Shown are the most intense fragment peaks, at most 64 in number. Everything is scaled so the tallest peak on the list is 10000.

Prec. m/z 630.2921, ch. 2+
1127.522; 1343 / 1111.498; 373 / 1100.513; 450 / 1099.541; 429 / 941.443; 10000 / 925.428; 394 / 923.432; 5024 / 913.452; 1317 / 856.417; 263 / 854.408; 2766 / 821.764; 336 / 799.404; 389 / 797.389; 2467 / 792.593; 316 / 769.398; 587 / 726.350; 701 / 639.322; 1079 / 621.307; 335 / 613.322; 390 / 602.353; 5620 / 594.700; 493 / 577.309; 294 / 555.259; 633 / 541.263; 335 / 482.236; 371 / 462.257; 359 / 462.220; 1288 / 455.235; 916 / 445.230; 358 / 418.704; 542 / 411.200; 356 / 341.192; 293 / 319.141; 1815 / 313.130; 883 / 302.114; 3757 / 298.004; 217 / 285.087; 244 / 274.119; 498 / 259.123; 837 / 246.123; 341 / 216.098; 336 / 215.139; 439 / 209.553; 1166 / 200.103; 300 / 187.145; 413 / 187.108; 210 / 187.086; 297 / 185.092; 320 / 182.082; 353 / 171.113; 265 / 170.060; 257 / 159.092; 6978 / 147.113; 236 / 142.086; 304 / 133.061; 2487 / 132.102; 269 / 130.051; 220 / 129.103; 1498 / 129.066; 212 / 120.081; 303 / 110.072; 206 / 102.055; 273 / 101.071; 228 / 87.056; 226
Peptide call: SPRNPSSAGSWN
Confidence: 99%
Molecular formula: C52H78N18O19
Monoisotopic mass: 1258.5691 Da
Precursor mass error: +0.5 ppm
Bond coverage: 9 of 11
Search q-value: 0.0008
Taxon: Homo sapiens
Observed mass: 1258.570 Da
Matched peaks: 87.06 (imm. N), 101.07 (int(AG-CO)), 129.07 (int(AG)), 133.06 (y1), 159.09 (imm. W), 185.09 (b2), 216.10 (int(SAG)), 246.12 (int(SW-CO)), 274.12 (int(SW)), 302.11 (y2-NH3), 319.14 (y2), 341.19 (b3), 418.70 (b9-H2O++), 455.24 (b4), 462.22 (b10-H2O++), 555.26 (b11-H2O++), 621.31 (b6-H2O), 639.32 (b6), 726.35 (b7), 769.40 (a8), 797.39 (b8), 854.41 (b9), 913.45 (a10), 923.43 (b10-H2O), 941.44 (b10), 1127.52 (b11)

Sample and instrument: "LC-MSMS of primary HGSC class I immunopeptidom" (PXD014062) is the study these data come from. Organism(s): Homo sapiens. A protease was not used on the sample before the peptides were measured. MS used: Q Exactive HF.